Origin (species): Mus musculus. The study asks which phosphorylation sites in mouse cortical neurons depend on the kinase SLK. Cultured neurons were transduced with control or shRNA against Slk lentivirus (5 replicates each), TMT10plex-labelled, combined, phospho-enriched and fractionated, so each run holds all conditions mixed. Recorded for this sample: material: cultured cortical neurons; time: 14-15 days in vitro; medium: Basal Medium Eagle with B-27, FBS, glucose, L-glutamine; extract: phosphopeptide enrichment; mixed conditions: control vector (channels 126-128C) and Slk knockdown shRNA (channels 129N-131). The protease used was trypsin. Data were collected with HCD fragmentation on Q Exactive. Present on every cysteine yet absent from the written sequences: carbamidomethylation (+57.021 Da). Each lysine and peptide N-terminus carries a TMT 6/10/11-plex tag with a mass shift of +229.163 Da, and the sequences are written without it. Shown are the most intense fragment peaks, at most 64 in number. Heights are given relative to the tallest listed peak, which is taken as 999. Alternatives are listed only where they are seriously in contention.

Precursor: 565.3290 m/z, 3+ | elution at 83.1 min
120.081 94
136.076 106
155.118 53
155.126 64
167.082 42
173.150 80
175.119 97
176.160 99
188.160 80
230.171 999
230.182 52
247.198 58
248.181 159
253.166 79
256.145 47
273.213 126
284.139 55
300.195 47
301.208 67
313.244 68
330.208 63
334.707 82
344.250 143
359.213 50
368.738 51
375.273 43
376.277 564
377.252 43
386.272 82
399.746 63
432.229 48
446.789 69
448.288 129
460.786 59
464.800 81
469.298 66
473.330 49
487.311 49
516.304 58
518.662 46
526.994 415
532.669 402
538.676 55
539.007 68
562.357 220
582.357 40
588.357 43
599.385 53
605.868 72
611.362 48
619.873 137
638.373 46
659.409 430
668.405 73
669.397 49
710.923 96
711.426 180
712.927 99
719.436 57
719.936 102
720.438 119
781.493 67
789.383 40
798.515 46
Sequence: RVGGS(+79.97)IRPWK (near certain)
Calculated mass: 1692.9595 Da
Share of listed intensity explained: 47%
Bond coverage: 6 of 9
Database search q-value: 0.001
Protein match: Rho GTPase-activating protein 21 (Arhgap21, Q6DFV3)
Taxon: Mus musculus
Interpreted peaks: 230.171 (cleaved tag) | 300.195 (b4++) | 330.208 (y3++) | 334.707 (b5-H3PO4++) | 376.277 (y1+) | 386.272 (b1+) | 399.746 (y4-NH3++) | 464.800 (y5++) | 469.298 (b7-H3PO4++) | 532.669 (prec-H3PO4+++) | 562.357 (y2+) | 582.357 (b4-NH3+) | 599.385 (b4+) | 605.868 (y9-H3PO4++) | 659.409 (y3+) | 668.405 (b5-H3PO4+) | 781.493 (b6-H3PO4+)